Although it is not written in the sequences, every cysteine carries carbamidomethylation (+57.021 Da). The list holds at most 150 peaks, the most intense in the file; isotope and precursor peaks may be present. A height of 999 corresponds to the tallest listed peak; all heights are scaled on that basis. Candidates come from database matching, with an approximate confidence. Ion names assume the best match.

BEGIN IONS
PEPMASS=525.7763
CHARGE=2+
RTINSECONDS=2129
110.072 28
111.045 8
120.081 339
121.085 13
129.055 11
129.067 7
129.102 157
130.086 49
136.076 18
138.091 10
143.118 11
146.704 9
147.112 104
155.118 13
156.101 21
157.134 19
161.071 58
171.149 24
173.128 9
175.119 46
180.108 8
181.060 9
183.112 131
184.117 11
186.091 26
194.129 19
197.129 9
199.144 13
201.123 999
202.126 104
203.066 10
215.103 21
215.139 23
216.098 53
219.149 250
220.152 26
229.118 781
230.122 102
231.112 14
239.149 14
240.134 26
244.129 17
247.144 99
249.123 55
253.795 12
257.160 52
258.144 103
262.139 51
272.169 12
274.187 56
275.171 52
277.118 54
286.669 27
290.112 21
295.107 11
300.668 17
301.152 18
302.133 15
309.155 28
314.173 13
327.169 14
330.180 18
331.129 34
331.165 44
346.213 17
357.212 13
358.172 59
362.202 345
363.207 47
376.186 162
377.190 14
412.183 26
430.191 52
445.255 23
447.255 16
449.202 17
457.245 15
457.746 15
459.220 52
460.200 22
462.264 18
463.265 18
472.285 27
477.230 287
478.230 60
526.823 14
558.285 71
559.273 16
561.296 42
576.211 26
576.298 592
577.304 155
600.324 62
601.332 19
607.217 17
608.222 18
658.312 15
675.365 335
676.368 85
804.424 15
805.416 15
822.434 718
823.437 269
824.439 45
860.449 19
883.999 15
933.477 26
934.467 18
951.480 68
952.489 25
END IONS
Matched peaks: [(120.081, "imm F"), (121.085, "imm F isotope"), (129.102, "y1-H2O"), (130.086, "y1-NH3"), (147.112, "y1"), (171.149, "internal VV-CO"), (199.144, "internal VV"), (201.123, "a2"), (202.126, "a2 isotope"), (203.066, "internal DS"), (215.103, "internal VD"), (216.098, "internal SQ"), (219.149, "internal FV-CO"), (220.152, "internal FV-CO isotope"), (229.118, "b2"), (230.122, "b2 isotope"), (247.144, "internal FV"), (249.123, "internal EF-CO"), (257.160, "y2-H2O"), (258.144, "y2-NH3"), (275.171, "y2"), (277.118, "internal EF"), (302.133, "internal VDS"), (314.173, "internal VVD"), (346.213, "internal FVV"), (358.172, "b3-H2O"), (362.202, "y3"), (363.207, "y3 isotope"), (376.186, "b3"), (377.190, "b3 isotope"), (430.191, "internal VDSQ"), (457.245, "b4-H2O"), (459.220, "y4-H2O"), (460.200, "y4-NH3"), (477.230, "y4"), (478.230, "y4 isotope"), (558.285, "y5-H2O"), (559.273, "y5-NH3"), (576.298, "y5"), (577.304, "y5 isotope"), (675.365, "y6"), (676.368, "y6 isotope"), (804.424, "y7-H2O"), (822.434, "y7"), (823.437, "y7 isotope"), (824.439, "y7 2nd isotope"), (951.480, "y8"), (952.489, "y8 isotope")]
Peptide: VEFVVDSQK (99%)
Modified residues: none; Monoisotopic mass: 1049.5393 Da; Share of listed intensity explained: 83%; Cleavages seen: 8 of 8; Protein match: Outer kinetochore KNL1 complex subunit ZWINT (ZWINT, O95229); Location: 40-48; Taxon: Homo sapiens; Observed mass: 1049.538 Da

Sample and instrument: The sample originates from Homo sapiens. Fragmentation = HCD.